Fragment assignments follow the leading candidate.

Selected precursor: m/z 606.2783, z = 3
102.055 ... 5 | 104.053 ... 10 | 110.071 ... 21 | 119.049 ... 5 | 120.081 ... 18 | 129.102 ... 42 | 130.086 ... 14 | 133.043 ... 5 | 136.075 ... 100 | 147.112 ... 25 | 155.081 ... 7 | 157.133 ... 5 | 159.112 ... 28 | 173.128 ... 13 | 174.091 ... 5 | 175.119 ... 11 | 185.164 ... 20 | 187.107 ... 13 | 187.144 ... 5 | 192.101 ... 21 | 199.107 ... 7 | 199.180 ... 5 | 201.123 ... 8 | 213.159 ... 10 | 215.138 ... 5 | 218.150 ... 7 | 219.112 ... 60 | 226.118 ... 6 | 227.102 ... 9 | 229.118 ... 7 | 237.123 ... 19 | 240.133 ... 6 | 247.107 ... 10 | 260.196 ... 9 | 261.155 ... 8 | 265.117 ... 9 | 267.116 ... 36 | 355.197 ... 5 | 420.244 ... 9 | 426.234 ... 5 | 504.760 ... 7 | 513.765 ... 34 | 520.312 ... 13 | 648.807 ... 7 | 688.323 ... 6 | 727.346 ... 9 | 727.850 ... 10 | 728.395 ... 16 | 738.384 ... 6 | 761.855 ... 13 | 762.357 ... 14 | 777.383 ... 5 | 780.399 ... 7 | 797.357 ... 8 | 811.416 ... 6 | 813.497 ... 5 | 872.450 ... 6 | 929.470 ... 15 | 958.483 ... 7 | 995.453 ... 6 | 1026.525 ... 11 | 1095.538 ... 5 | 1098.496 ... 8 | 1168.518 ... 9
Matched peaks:
  102.055 immonium E
  104.053 immonium M
  129.102 y1-H2O
  130.086 y1-NH3
  136.075 immonium Y
  147.112 y1
  260.196 y2
  267.116 a2
  355.197 internal PEK
  426.234 internal PEKA
  520.312 y4
  648.807 y11^2
  738.384 y6
  761.855 y13^2
  762.357 y13^2+i
  1168.518 y10
Best match: YMPEKADEDMSPYLK
Probability: 99%
Mods: none; Molecular formula: C80H121N17O27S2; Intensity explained: 37%; Bond coverage: 7 of 14; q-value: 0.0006; Source protein: Propionyl-CoA carboxylase alpha chain, mitochondrial (LOC116286391, A0A6P8GWY6); Order not shown by the fragments: Y1-M2, P3-E4, A6-D9, M10-S11, P12-Y13

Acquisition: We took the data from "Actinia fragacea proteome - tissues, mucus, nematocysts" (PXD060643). Origin (species): Actinia fragacea. Conditions of this sample: material: nematocysts; extract: SDT buffer protein extract, trypsin digest. Protease: trypsin. Note that the instrument was Q Exactive HF.